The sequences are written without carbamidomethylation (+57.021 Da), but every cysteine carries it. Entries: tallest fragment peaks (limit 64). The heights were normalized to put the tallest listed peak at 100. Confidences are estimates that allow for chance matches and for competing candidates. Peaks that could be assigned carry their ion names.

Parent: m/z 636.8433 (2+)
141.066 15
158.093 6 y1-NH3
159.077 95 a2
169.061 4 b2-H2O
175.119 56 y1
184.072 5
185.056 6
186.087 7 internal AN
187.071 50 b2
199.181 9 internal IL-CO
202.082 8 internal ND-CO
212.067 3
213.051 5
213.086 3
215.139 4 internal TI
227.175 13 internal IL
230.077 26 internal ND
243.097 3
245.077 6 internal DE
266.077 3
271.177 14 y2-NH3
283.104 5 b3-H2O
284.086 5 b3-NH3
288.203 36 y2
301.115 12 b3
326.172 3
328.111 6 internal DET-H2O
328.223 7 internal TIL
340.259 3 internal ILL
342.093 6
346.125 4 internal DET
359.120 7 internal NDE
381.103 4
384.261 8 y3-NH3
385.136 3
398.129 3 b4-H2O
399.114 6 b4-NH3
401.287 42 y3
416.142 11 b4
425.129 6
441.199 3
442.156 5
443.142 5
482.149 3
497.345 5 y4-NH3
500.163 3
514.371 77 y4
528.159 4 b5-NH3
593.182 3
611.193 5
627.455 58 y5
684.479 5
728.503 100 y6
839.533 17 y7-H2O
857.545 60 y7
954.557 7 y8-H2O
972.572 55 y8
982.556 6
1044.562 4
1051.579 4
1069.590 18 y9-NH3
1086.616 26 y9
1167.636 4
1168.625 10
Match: DANDETILLLR, probability 99%
Mods: none; Chemical formula: C54H93N15O20; Calculated monoisotopic mass: 1271.6721 Da; Mass error: -0.1 ppm; Matched intensity: 88%; Cleavages seen: 9 of 10; Neutral mass: 1271.672 Da; Residues whose order the peaks leave open: D1-A2

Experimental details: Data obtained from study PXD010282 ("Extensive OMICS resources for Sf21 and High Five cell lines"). The study covers Spodoptera frugiperda and Trichoplusia ni. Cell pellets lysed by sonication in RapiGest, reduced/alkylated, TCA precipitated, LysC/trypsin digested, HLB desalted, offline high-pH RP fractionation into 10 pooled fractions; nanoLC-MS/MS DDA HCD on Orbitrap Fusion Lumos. Sample conditions: strain: Sf21; material: cells; extract: tryptic peptides, high pH reversed-phase prefractionated; method: MaxQuant Andromeda peak list, HCD FTMS. Digestion of the proteins employed trypsin. The peak lists were processed by MaxQuant, which moves fragments of known charge to their 1+ m/z.